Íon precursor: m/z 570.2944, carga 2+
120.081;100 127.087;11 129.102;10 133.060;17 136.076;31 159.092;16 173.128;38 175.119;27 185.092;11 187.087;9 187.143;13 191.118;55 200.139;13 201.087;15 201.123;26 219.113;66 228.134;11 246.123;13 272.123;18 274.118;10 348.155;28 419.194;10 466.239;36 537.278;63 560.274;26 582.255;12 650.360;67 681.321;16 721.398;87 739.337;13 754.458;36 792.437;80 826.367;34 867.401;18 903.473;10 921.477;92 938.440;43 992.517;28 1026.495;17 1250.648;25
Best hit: FAEAALAYQR
Confidence in the match: almost certain
Other contenders: none close
Elemental formula: C52H78N14O15 | Calculated monoisotopic mass: 1138.5771 Da | Matched intensity: 65% | Cleavages seen: 8 of 9 | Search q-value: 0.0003 | Precursor neutral mass: 1138.574 Da | Order taken from the database: Y8-Q9
Peak labels: y1 175.119; y3 466.239; y4 537.278; y5 650.360; y6 721.398; y7 792.437; y8 921.477; y9 992.517; b2 219.113; b3 348.155; b4 419.194; y8-H2O 903.473; a2 191.118; int AE 201.087; int AEA 272.123; Imm-F 120.081; Imm-Y 136.076

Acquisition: The sample was taken from Pseudomonas aeruginosa BWHPSA046. Sample details: strain: PAO1; material: total cell lysate; extract: streptavidin enrichment of desthiobiotin-clicked proteins. Peptides were produced with trypsin as the protease. The measurements were made on Q Exactive Plus. Processing: isotope clusters collapsed and converted to charge 1; other peaks left as measured.